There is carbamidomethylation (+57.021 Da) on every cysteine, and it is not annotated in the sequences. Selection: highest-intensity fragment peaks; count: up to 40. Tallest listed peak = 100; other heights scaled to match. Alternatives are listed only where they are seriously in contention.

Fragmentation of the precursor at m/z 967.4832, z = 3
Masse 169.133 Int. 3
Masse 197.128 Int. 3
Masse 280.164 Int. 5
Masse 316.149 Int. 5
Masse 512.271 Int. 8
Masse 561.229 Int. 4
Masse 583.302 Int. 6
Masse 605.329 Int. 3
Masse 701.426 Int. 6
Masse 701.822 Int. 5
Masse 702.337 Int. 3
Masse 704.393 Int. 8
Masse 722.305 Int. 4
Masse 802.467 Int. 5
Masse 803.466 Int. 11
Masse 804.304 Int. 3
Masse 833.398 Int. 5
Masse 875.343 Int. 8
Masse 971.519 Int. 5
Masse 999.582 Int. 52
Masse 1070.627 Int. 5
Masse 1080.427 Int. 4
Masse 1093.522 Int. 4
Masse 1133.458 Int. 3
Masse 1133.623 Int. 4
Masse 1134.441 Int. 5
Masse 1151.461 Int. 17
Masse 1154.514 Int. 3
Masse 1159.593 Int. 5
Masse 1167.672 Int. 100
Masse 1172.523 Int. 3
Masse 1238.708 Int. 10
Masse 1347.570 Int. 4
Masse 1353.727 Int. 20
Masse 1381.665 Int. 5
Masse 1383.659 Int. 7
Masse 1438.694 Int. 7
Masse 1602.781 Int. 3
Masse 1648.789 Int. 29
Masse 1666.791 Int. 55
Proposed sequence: FEPANYDAGDAPVTVDAPAPVVVETVTR, probability 0.90
Mods: none | Order taken from the database: F1-Y6, D7-D10, P12-V13, T14-V15, P20-V21, E24-R28
Assignments: [(605.329, "y5"), (704.393, "y6"), (803.466, "y7"), (999.582, "y9"), (1070.627, "y10"), (1167.672, "y11"), (1238.708, "y12"), (1353.727, "y13"), (722.305, "b6"), (1080.427, "b10"), (1151.461, "b11"), (1347.570, "b13"), (1133.458, "b11-H2O"), (1134.441, "b11-NH3"), (169.133, "PV-CO internal"), (197.128, "PV internal"), (316.149, "TVD internal"), (512.271, "PVTVD internal"), (561.229, "PANYD internal")]

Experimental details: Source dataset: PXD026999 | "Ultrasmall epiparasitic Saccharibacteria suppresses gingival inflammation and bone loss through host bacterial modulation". The biological material was derived from Schaalia odontolytica. Sample conditions: material: cell wall; medium: brain heart infusion (BHI) broth; time: 24 h growth; extract: mutanolysin-released cell wall proteins. enzyme=trypsin. Acquired on Orbitrap Fusion.